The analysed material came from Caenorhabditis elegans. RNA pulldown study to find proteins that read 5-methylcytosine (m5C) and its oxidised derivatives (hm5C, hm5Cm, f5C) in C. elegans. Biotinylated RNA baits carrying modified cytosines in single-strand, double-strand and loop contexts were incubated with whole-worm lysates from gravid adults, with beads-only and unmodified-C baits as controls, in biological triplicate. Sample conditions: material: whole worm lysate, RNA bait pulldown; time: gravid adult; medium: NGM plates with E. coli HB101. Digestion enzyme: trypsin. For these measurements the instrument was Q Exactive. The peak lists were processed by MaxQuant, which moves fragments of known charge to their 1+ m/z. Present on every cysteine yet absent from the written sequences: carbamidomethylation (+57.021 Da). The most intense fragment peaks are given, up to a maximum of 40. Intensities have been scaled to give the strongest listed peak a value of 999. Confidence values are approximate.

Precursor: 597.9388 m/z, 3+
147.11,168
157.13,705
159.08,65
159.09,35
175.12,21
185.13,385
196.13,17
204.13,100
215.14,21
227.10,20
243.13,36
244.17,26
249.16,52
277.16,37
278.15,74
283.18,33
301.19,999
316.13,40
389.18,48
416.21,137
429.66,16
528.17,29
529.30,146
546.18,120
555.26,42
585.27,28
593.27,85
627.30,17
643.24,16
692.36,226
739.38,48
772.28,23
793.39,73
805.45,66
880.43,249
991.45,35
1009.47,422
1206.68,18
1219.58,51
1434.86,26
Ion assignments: y1 at 147.11; y2 at 204.13; y3 at 301.19; y4 at 416.21; y5 at 529.30; y6 at 692.36; y7 at 805.45; b2 at 159.08; b5 at 546.18; b6 at 643.24; b7 at 772.28; y3-H2O at 283.18; b5-H2O at 528.17; int(PE) at 227.10; int(LY-CO) at 249.16; int(LY) at 277.16
What it could be: {"ASSFEPESQLYIDPGK + an aluminium ion in place of three protons (+23.958 Da) (site open)": "90%"}
Species: Caenorhabditis elegans